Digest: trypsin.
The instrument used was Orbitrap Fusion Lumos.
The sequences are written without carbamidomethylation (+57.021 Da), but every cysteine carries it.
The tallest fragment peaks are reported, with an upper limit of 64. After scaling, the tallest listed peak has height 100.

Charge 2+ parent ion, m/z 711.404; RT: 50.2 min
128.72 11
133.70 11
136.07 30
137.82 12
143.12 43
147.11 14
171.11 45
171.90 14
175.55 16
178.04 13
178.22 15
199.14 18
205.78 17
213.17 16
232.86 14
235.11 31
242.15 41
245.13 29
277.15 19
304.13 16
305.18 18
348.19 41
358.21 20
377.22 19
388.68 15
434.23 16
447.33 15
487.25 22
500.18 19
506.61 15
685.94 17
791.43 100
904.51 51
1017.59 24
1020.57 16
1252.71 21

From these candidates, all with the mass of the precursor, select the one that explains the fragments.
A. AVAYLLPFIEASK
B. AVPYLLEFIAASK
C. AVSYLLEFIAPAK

Choose A, AVAYLLPFIEASK.

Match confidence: firm
Matched peaks: {"immonium Y": 136.07, "a2": 143.12, "y1": 147.11, "b2": 171.11, "int AY": 235.11, "b3": 242.15, "int PF": 245.13, "int YL": 277.15, "y3": 305.18, "int AYL": 348.19, "int LPF": 358.21, "y4": 434.23, "int PFIE": 487.25, "y7": 791.43, "y8": 904.51, "y9": 1017.59}